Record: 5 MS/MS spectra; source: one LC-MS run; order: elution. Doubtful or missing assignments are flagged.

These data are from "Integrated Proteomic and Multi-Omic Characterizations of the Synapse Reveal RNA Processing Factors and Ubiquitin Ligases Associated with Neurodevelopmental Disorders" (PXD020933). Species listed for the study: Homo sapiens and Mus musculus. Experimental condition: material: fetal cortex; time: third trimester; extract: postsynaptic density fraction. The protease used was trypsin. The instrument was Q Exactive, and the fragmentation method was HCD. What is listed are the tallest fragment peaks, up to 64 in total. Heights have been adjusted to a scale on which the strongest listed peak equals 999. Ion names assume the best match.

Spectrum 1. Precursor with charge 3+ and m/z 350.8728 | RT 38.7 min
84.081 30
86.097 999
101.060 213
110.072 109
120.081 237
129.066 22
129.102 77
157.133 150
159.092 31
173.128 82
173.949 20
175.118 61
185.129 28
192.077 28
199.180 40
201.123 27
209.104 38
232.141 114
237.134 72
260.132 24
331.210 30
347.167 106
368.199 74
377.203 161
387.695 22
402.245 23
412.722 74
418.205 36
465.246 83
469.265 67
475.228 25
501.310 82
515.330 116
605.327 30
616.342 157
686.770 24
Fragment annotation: none
Top candidate: unassigned

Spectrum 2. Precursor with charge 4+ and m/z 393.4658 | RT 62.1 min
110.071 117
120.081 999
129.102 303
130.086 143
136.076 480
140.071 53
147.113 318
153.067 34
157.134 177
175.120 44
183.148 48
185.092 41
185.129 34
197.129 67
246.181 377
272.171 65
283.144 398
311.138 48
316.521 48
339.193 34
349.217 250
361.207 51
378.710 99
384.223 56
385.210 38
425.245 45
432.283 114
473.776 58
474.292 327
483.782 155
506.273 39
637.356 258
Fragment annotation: none
Top candidate: no reliable match

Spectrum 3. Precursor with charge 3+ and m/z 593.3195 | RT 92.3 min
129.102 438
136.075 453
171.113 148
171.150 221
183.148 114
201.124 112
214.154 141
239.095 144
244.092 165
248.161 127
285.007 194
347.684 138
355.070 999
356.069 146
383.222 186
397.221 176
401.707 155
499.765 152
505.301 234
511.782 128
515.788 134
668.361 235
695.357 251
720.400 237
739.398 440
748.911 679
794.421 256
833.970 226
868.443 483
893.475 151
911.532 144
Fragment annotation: none
Top candidate: not identified

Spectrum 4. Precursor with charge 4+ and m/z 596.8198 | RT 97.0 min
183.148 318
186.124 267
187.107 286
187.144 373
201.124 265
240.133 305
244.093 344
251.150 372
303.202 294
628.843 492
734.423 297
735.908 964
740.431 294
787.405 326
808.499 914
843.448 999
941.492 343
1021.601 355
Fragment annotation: none
Top candidate: unassigned

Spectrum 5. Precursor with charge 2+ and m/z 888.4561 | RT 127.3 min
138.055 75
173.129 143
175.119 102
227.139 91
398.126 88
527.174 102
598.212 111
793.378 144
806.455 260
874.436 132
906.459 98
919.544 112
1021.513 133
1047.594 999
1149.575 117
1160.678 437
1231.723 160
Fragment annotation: none
Top candidate: no confident match